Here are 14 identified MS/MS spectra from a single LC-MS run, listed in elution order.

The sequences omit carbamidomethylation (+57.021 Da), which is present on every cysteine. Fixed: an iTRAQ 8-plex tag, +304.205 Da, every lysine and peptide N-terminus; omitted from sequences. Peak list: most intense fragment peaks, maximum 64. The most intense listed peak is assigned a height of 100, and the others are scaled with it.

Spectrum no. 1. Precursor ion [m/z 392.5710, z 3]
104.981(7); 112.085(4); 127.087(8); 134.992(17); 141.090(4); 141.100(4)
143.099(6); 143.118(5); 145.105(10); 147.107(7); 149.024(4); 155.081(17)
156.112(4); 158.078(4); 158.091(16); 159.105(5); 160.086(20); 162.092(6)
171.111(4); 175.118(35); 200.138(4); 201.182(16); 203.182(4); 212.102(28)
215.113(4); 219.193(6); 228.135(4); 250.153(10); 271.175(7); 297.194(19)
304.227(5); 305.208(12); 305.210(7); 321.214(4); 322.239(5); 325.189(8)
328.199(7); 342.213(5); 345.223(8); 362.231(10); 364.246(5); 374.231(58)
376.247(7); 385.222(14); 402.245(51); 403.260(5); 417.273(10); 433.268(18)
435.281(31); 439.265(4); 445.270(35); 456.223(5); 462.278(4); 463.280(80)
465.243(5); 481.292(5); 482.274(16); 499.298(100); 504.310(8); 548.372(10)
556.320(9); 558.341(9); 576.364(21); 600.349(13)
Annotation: 175.118 y1+ +R, 345.223 y3+ +GL, 402.245 y4+ +G, 499.298 y5+ +P, 250.153 y5++, 600.349 y6+ +T, 463.280 b2+ +SA, 576.364 b3+ +I, 158.091 y1-NH3+, 271.175 y2-NH3+, 328.199 y3-NH3+, 385.222 y4-NH3+, 482.274 y5-NH3+, 445.270 b2-H2O+, 364.246 a1+, 435.281 a2+, 548.372 a3+, 127.087 int. PG-CO, 143.118 int. GL-CO, 155.081 int. PG, 171.111 int. GL, 212.102 int. PGG, 228.135 int. GGL, 305.210 whole tag
Rank 1: SAITPGGLR, confident, 99%

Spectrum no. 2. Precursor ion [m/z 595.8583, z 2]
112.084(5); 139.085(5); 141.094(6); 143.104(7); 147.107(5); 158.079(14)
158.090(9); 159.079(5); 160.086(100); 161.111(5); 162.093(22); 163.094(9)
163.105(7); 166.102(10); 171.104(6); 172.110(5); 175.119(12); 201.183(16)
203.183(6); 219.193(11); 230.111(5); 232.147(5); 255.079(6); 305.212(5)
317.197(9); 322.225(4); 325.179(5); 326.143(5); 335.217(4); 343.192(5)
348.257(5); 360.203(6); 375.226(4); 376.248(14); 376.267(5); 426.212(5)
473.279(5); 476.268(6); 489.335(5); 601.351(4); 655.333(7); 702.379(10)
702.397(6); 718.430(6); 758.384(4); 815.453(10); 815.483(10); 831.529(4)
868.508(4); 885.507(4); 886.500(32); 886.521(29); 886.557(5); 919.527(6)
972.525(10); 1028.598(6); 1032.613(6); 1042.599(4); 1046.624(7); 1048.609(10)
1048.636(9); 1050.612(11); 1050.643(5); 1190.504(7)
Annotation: 175.119 y1+ +R, 360.203 y3+ +QG, 473.279 y4+ +I, 601.351 y5+ +Q, 702.397 y6+ +T, 815.483 y7+ +L, 376.248 b1+ +A, 489.335 b2+ +L, 718.430 b4+ +TQ, 831.529 b5+ +I, 158.090 y1-NH3+, 348.257 a1+, 305.212 whole tag
Rank 1: ALTQIQGR, fairly confident, 90%

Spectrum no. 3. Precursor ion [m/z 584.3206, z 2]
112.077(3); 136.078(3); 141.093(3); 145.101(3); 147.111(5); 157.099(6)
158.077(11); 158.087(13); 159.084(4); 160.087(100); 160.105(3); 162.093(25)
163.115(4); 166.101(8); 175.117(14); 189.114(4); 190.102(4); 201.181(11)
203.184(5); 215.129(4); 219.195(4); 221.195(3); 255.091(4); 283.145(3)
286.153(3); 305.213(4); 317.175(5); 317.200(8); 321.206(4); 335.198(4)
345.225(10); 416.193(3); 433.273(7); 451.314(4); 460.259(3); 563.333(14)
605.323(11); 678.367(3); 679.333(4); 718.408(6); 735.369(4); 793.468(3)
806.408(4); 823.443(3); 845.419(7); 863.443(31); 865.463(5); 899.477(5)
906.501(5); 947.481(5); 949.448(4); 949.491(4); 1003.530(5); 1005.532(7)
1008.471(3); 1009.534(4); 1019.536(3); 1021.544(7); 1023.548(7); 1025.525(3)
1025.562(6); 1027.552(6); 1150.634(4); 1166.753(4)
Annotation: 175.117 y1+ +R, 563.333 y4+ +IFQ, 678.367 y5+ +D, 806.408 y6+ +Q, 605.323 b3+ +GQD, 718.408 b4+ +I, 865.463 b5+ +F, 286.153 y2-NH3+, 305.213 whole tag
Rank 1: GQDIFQR, fairly confident, 90%

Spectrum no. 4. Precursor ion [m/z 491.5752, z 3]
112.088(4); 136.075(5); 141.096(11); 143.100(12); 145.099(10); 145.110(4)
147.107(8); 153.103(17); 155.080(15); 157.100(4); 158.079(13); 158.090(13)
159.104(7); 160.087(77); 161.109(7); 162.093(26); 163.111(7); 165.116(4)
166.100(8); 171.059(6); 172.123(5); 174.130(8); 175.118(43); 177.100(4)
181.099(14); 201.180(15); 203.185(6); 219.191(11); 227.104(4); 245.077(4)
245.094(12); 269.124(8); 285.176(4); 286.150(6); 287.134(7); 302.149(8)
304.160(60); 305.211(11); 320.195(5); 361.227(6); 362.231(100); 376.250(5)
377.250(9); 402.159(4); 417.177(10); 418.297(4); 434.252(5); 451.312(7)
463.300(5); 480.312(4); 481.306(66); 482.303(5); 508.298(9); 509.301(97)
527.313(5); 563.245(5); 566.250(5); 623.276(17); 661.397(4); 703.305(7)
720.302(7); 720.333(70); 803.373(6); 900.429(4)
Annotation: 175.118 y1+ +R, 304.160 y2+ +E, 566.250 y4+ +FD, 623.276 y5+ +G, 720.333 y6+ +P, 362.231 b1+ +G, 509.301 b2+ +F, 158.090 y1-NH3+, 286.150 y2-H2O+, 287.134 y2-NH3+, 402.159 y3-NH3+, 703.305 y6-NH3+, 481.306 a2+, 155.080 int. PG, 245.077 int. DE, 245.094 int. PM[Oxidation], 302.149 int. PGF, 417.177 int. PGFD, 112.088 imm. R-NH3, 305.211 whole tag
Rank 1: GFPM[Oxidation]PGFDER, confident, 99%

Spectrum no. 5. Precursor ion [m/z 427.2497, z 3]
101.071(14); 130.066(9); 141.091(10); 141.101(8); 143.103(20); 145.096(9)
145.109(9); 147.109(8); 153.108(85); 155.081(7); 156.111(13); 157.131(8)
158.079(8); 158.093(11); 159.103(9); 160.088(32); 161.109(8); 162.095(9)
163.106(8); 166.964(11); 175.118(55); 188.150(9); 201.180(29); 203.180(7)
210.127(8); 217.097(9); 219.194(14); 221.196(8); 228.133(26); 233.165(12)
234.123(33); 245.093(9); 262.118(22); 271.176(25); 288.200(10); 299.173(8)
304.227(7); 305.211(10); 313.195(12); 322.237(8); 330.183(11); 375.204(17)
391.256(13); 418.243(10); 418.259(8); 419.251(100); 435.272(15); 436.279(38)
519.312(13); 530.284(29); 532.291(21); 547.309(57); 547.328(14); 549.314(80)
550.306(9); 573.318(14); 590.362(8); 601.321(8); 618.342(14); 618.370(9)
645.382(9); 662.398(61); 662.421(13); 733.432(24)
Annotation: 175.118 y1+ +R, 288.200 y2+ +L, 435.272 y3+ +F, 549.314 y4+ +N, 662.398 y5+ +I, 733.432 y6+ +A, 419.251 b1+ +N, 547.309 b2+ +Q, 618.342 b3+ +A, 158.093 y1-NH3+, 271.176 y2-NH3+, 418.243 y3-NH3+, 532.291 y4-NH3+, 645.382 y5-NH3+, 530.284 b2-NH3+, 601.321 b3-NH3+, 391.256 a1+, 519.312 a2+, 590.362 a3+, 228.133 int. IN, 234.123 int. NF-CO, 262.118 int. NF, 375.204 int. INF, 101.071 imm. Q, 305.211 whole tag
Rank 1: NQAINFLR, confident, 99%

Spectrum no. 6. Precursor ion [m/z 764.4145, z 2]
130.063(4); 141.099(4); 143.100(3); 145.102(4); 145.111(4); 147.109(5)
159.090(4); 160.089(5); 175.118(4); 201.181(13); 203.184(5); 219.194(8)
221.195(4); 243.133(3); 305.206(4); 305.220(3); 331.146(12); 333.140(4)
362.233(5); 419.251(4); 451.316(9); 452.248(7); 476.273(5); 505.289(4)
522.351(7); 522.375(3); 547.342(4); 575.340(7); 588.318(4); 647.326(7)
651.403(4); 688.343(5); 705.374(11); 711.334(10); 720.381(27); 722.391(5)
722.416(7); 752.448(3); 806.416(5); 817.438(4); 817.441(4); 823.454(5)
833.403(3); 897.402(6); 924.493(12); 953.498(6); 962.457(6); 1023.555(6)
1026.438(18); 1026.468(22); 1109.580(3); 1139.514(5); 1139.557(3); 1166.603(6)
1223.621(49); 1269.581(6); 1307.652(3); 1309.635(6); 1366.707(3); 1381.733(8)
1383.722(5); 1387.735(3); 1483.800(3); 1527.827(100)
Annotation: 175.118 y1+ +R, 705.374 y7+, 806.416 y8+ +T, 953.498 y9+ +F, 1109.580 y11+ +GV, 1166.603 y12+ +G, 362.233 b1+ +G, 419.251 b2+ +G, 476.273 b3+ +G, 575.340 b4+ +V, 722.416 b5+ +F, 823.454 b6+ +T, 688.343 y7-NH3+, 1527.827 precursor+
Rank 1: GGGVFTPGAAFSR, fairly confident, 90%

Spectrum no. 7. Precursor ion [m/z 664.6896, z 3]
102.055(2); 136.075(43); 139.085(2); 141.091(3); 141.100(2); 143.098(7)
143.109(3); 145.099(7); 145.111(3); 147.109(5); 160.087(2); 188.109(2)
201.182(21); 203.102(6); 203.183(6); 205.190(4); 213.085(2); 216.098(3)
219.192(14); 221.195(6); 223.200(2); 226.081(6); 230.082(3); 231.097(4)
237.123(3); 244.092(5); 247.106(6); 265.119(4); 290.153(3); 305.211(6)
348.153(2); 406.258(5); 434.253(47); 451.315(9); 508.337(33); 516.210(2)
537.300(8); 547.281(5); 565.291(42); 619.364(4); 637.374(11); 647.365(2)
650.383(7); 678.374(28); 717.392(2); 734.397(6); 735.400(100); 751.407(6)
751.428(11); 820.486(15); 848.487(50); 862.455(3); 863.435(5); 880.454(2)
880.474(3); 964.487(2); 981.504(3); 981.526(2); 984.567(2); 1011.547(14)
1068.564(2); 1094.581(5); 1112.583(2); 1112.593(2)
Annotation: 451.315 y1+ +K, 508.337 y2+ +G, 637.374 y3+ +E, 751.428 y4+ +N, 880.474 y5+ +E, 981.526 y6+ +T, 434.253 b1+ +E, 565.291 b2+ +M, 678.374 b3+ +L, 735.400 b4+ +G, 848.487 b5+ +L, 1011.547 b6+ +Y, 1112.593 b7+ +T, 619.364 y3-H2O+, 734.397 y4-NH3+, 862.455 y5-H2O+, 863.435 y5-NH3+, 964.487 y6-NH3+, 547.281 b2-H2O+, 717.392 b4-H2O+, 1094.581 b7-H2O+, 406.258 a1+, 537.300 a2+, 650.383 a3+, 820.486 a5+, 203.102 int. TE-CO, 213.085 int. TE-H2O, 216.098 int. EN-CO, 226.081 int. EN-H2O, 231.097 int. TE, 237.123 int. YT-CO, 244.092 int. EN, 247.106 int. YT-H2O, 265.119 int. YT, 102.055 imm. E, 136.075 imm. Y, 305.211 whole tag
Rank 1: EMLGLYTENEGK, confident, 99%

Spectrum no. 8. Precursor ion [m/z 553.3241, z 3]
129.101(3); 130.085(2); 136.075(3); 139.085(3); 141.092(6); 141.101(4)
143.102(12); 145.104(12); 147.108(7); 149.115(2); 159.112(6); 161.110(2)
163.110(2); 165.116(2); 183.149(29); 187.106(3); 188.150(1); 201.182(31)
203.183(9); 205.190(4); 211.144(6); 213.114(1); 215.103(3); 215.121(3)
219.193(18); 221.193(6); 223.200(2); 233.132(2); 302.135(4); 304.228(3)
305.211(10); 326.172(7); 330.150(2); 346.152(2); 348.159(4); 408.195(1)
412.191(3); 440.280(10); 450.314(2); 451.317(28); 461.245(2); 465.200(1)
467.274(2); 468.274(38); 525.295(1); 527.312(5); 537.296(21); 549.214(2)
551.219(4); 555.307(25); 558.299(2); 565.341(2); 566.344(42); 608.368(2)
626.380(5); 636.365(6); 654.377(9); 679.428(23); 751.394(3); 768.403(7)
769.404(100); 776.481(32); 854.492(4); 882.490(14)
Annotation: 451.317 y1+ +K, 566.344 y2+ +D, 679.428 y3+ +L, 776.481 y4+ +P, 468.274 b1+ +Y, 555.307 b2+ +S, 654.377 b3+ +V, 769.404 b4+ +D, 882.490 b5+ +I, 537.296 b2-H2O+, 636.365 b3-H2O+, 751.394 b4-H2O+, 440.280 a1+, 527.312 a2+, 626.380 a3+, 854.492 a5+, 159.112 int. SV-CO, 183.149 int. IP-CO, 187.106 int. SV, 211.144 int. IP, 215.103 int. VD, 302.135 int. SVD, 326.172 int. DIP, 136.075 imm. Y, 305.211 whole tag
Rank 1: YSVDIPLDK, confident, 99%

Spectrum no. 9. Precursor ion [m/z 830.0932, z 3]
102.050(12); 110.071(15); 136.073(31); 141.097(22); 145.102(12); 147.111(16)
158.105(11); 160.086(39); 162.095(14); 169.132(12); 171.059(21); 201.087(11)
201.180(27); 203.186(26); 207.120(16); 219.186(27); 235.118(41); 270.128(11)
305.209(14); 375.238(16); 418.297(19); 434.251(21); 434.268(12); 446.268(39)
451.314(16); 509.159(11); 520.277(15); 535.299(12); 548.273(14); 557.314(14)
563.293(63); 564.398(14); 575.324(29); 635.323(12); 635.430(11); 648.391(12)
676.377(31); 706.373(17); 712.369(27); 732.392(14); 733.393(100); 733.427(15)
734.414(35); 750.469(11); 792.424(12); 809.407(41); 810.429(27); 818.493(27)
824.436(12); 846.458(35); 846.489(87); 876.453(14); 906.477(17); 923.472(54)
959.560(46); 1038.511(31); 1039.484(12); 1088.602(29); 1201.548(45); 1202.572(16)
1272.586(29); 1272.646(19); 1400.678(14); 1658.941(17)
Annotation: 375.238 y3+ +LSR, 446.268 y4+ +A, 575.324 y5+ +E, 712.369 y6+ +H, 809.407 y7+ +P, 923.472 y8+ +N, 1038.511 y9+ +D, 1201.548 y10+ +Y, 1272.586 y11+ +A, 434.251 b1+ +E, 563.293 b2+ +E, 676.377 b3+ +L, 733.393 b4+ +G, 846.489 b5+ +L, 959.560 b6+ +I, 1088.602 b7+ +E, 535.299 a2+, 648.391 a3+, 201.087 int. EA, 207.120 int. PH-CO, 235.118 int. PH, 110.071 imm. H, 136.073 imm. Y, 305.209 whole tag
Rank 1: EELGLIEQAYDNPHEALSR, confident, 99%

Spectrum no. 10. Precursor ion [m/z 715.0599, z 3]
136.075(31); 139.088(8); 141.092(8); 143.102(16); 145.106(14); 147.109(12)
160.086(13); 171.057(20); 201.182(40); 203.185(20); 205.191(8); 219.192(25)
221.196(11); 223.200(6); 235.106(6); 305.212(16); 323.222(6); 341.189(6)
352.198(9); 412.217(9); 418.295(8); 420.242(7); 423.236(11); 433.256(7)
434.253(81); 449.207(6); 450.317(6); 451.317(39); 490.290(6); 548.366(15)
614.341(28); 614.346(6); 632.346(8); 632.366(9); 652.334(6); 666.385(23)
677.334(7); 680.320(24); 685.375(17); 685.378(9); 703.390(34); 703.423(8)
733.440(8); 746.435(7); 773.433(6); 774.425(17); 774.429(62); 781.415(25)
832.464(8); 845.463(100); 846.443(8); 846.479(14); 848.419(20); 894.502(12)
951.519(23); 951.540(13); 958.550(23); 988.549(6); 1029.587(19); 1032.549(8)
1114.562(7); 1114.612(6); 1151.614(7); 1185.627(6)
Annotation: 451.317 y1+ +K, 420.242 b1+ +D, 680.320 b3+ +ME, 848.419 b5+ +PA, 1032.549 b7+ +LA, 652.334 a3+, 305.212 whole tag
Rank 1: DMEPALAVSVFNNK, fairly confident, 90%

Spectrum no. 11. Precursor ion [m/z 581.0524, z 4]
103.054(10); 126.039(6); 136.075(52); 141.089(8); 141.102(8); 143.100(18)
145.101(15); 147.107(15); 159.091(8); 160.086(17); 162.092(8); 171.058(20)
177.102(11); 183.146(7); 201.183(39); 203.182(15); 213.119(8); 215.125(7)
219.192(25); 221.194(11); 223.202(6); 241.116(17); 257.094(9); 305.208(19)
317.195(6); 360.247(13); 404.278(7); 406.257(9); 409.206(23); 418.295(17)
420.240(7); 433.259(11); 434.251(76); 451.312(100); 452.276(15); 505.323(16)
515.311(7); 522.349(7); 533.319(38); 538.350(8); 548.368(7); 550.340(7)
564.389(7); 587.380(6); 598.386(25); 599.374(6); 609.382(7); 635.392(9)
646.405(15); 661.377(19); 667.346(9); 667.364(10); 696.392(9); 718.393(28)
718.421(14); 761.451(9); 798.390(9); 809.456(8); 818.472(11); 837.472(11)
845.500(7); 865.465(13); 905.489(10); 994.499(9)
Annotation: 451.312 y1+ +K, 598.386 y2+ +F, 761.451 y3+ +Y, 818.472 y4+ +G, 905.489 y5+ +S, 434.251 b1+ +E, 533.319 b2+ +V, 661.377 b3+ +Q, 718.393 b4+ +G, 865.465 b5+ +F, 994.499 b6+ +E, 515.311 b2-H2O+, 406.257 a1+, 505.323 a2+, 837.472 a5+, 136.075 imm. Y, 305.208 whole tag
Rank 1: EVQGFESSTFSGYFK, confident, 99%

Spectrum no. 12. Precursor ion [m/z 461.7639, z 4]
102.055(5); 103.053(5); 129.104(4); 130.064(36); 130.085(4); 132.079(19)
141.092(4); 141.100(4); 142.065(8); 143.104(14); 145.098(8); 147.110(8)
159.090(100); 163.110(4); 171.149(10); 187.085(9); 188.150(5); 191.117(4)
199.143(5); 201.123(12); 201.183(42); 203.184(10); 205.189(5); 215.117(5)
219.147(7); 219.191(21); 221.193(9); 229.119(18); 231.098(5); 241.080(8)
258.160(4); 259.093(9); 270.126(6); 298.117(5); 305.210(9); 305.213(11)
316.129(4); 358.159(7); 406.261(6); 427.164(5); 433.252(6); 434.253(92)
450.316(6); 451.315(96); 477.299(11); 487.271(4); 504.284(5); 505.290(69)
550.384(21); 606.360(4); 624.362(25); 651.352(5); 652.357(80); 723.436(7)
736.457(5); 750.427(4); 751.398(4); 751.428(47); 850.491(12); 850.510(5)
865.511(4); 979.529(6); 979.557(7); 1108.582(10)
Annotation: 451.315 y1+ +K, 550.384 y2+ +V, 736.457 y3+ +W, 865.511 y4+ +E, 433.252 y4++, 434.253 b1+ +E, 505.290 b2+ +A, 652.357 b3+ +F, 751.428 b4+ +V, 850.491 b5+ +V, 979.529 b6+ +E, 1108.582 b7+ +E, 487.271 b2-H2O+, 406.261 a1+, 477.299 a2+, 624.362 a3+, 171.149 int. VV-CO, 199.143 int. VV, 201.123 int. VE-CO, 229.119 int. VE, 231.098 int. EE-CO, 241.080 int. EE-H2O, 259.093 int. EE, 298.117 int. EW-H2O, 316.129 int. EW, 358.159 int. VEE, 102.055 imm. E, 159.090 imm. W, 305.210 whole tag
Rank 1: EAFVVEEWVK, confident, 99%

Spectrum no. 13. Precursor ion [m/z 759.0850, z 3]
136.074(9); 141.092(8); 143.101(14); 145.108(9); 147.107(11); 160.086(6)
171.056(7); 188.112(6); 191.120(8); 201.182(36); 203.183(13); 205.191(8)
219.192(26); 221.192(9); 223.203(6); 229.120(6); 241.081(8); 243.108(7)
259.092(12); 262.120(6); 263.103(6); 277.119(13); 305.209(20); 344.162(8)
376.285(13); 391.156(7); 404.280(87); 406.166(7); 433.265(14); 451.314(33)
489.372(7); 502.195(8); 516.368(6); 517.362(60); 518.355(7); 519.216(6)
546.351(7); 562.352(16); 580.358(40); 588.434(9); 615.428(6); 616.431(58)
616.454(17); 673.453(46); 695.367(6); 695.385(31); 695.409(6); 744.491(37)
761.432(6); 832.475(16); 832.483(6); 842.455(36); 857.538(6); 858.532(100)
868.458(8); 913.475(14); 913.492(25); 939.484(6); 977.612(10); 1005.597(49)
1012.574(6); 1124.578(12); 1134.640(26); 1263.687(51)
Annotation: 451.314 y1+ +K, 580.358 y2+ +E, 695.385 y3+ +D, 842.455 y4+ +F, 913.492 y5+ +A, 404.280 b1+ +V, 517.362 b2+ +L, 616.431 b3+ +V, 673.453 b4+ +G, 744.491 b5+ +A, 858.532 b6+ +N, 1005.597 b7+ +F, 1134.640 b8+ +E, 1263.687 b9+ +E, 562.352 y2-H2O+, 1124.578 y7-NH3+, 376.285 a1+, 489.372 a2+, 588.434 a3+, 241.081 int. EE-H2O, 243.108 int. GAN, 259.092 int. EE, 262.120 int. NF, 263.103 int. FD, 277.119 int. FE, 305.209 whole tag
Rank 1: VLVGANFEEVAFDEK, confident, 99%

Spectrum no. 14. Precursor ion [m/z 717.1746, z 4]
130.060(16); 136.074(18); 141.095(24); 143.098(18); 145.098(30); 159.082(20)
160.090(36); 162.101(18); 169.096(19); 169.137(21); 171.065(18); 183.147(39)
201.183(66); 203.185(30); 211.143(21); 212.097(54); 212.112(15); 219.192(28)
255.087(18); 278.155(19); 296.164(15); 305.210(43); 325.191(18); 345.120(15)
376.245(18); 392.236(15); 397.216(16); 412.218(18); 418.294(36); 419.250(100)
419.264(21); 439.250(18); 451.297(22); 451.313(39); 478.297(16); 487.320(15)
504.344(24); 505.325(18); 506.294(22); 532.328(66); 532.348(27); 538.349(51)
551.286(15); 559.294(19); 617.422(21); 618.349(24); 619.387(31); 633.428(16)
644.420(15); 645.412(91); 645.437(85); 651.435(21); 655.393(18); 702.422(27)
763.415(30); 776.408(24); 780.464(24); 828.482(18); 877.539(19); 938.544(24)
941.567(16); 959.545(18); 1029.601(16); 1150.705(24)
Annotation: 451.313 y1+ +K, 538.349 y2+ +S, 651.435 y3+ +L, 780.464 y4+ +E, 938.544 y6+ +SA, 419.250 b1+ +N, 532.348 b2+ +I, 645.412 b3+ +L, 1150.705 b8+, 633.428 y3-H2O+, 504.344 a2+, 617.422 a3+, 412.218 int. PNLS, 506.294 int. PPTPI, 305.210 whole tag
Rank 1: NILPPTPIWAPVPNLSAELSK, fairly confident, 90%

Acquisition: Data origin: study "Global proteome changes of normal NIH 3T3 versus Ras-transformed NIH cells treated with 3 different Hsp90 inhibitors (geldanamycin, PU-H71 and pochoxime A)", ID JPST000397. Sampled organism(s): Mus musculus. The protease used was trypsin. Data acquired on TripleTOF 5600.